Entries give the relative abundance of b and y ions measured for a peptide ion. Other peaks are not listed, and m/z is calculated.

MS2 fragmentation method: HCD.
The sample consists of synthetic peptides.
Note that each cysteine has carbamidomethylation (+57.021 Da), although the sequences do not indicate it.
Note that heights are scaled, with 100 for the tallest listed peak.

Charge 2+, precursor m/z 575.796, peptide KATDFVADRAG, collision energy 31
#1 147.076=2.70 (y2)
#2 200.139=28.36 (b2)
#3 301.187=9.46 (b3)
#4 303.178=28.36 (y3)
#5 368.193=1.35 (y7++)
#6 416.214=25.66 (b4)
#7 418.204=6.75 (y4)
#8 489.242=43.24 (y5)
#9 502.762=9.46 (b9++)
#10 538.280=5.40 (b10++)
#11 563.282=6.75 (b5)
#12 588.310=41.89 (y6)
#13 662.351=9.46 (b6)
#14 733.388=4.05 (b7)
#15 735.378=81.07 (y7)
#16 848.415=6.75 (b8)
#17 850.405=32.42 (y8)
#18 951.453=100.00 (y9)
#19 1022.490=82.39 (y10)

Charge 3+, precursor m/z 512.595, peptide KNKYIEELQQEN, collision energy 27
#1 133.061=100.00 (y1)
#2 262.103=8.00 (y2)
#3 371.240=3.00 (b3)
#4 390.162=2.00 (y3)
#5 453.240=6.00 (b7++)
#6 509.782=24.00 (b8++)
#7 534.303=3.00 (b4)
#8 573.811=29.00 (b9++)
#9 637.841=28.00 (b10++)
#10 647.388=6.00 (b5)
#11 702.362=35.01 (b11++)
#12 776.430=5.00 (b6)
#13 905.473=5.00 (b7)
#14 1018.557=7.00 (b8)
#15 1146.615=5.00 (b9)

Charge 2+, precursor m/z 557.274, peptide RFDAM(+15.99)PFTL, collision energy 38
#1 132.102=10.00 (y1)
#2 233.150=16.00 (y2)
#3 245.624=1.00 (b4++)
#4 304.177=2.00 (b2)
#5 319.142=13.00 (b5++)
#6 419.204=21.00 (b3)
#7 477.271=1.00 (y4)
#8 490.241=74.02 (b4)
#9 637.276=100.00 (b5)
#10 881.397=4.00 (b7)

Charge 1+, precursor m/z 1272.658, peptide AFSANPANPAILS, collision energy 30
#1 219.113=13.79 (b2)
#2 306.145=25.29 (b3)
#3 491.225=82.76 (b5)
#4 500.308=89.65 (y5)
#5 588.278=50.59 (b6)
#6 659.315=85.06 (b7)
#7 773.358=100.00 (b8)
#8 782.441=62.06 (y8)
#9 941.448=27.59 (b10)
#10 1054.532=22.99 (b11)

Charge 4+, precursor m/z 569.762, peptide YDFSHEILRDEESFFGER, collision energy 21
#1 175.119=4.44 (y1)
#2 254.629=42.21 (y4++)
#3 279.098=22.22 (b2)
#4 304.162=2.22 (y2)
#5 328.164=11.11 (y5++)
#6 361.183=77.78 (y3)
#7 371.680=4.44 (y6++)
#8 390.153=4.44 (b6++)
#9 503.237=2.22 (b8++)
#10 508.251=88.87 (y4)
#11 512.232=6.67 (b12+++)
#12 541.242=11.11 (b13+++)
#13 588.616=6.67 (y14+++)
#14 617.627=8.89 (y15+++)
#15 639.288=4.44 (b15+++)
#16 655.320=11.11 (y5)
#17 666.650=93.31 (y16+++)
#18 692.828=6.67 (y11++)
#19 703.323=2.22 (b11++)
#20 704.992=79.98 (y17+++)
#21 749.370=4.44 (y12++)
#22 767.844=20.00 (b12++)
#23 811.360=100.00 (b13++)
#24 813.892=6.67 (y13++)
#25 871.394=6.67 (y7)
#26 884.894=44.43 (b14++)

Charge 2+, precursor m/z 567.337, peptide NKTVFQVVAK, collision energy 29
#1 147.113=16.00 (y1)
#2 218.150=18.99 (y2)
#3 243.145=35.01 (b2)
#4 317.218=9.00 (y3)
#5 344.193=16.00 (b3)
#6 359.698=2.00 (b6++)
#7 409.232=4.00 (b7++)
#8 416.287=7.00 (y4)
#9 443.261=5.00 (b4)
#10 510.316=18.01 (y9++)
#11 544.345=7.00 (y5)
#12 590.330=1.00 (b5)
#13 691.414=31.01 (y6)
#14 718.388=5.00 (b6)
#15 790.482=41.99 (y7)
#16 817.457=8.00 (b7)
#17 891.530=100.00 (y8)
#18 916.525=5.00 (b8)
#19 987.562=2.00 (b9)

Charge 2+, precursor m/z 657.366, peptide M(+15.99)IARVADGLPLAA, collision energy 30
#1 161.092=8.00 (y2)
#2 274.176=2.00 (y3)
#3 371.229=37.99 (y4)
#4 415.713=10.00 (b8++)
#5 472.255=17.00 (b9++)
#6 520.781=22.00 (b10++)
#7 541.334=1.00 (y6)
#8 577.324=2.00 (b11++)
#9 658.370=2.00 (b6)
#10 773.397=7.00 (b7)
#11 830.419=17.00 (b8)
#12 943.503=100.00 (b9)
#13 1053.605=1.00 (y11)
#14 1153.640=5.00 (b11)

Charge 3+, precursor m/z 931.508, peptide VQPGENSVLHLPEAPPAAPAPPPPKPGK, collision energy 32
#1 147.113=1.00 (y1)
#2 204.134=3.00 (y2)
#3 228.134=41.99 (b2)
#4 301.187=24.00 (y3)
#5 312.197=4.00 (y6++)
#6 360.724=9.00 (y7++)
#7 409.250=60.99 (y8++)
#8 429.282=2.00 (y4)
#9 493.295=4.00 (y10++)
#10 526.335=4.00 (y5)
#11 528.814=1.00 (y11++)
#12 587.814=1.00 (b11++)
#13 612.859=3.00 (y13++)
#14 623.388=31.01 (y6)
#15 661.385=41.99 (y14++)
#16 696.904=2.00 (y15++)
#17 720.440=32.01 (y7)
#18 809.951=7.00 (y17++)
#19 817.493=100.00 (y8)
#20 866.493=2.00 (y18++)
#21 888.530=6.00 (y9)
#22 924.479=2.00 (b9)
#23 935.023=2.00 (y19++)
#24 985.583=48.00 (y10)
#25 991.565=1.00 (y20++)
#26 1056.620=9.00 (y11)
#27 1061.537=6.00 (b10)
#28 1127.657=4.00 (y12)
#29 1141.636=2.00 (y23++)
#30 1174.621=12.00 (b11)
#31 1224.710=16.00 (y13)
#32 1283.195=31.01 (y26++)
#33 1321.763=20.00 (y14)
#34 1392.800=3.00 (y15)
#35 1400.717=3.00 (b13)
#36 1471.754=9.00 (b14)
#37 1618.895=23.00 (y17)
#38 1731.979=3.00 (y18)
#39 1807.934=2.00 (b18)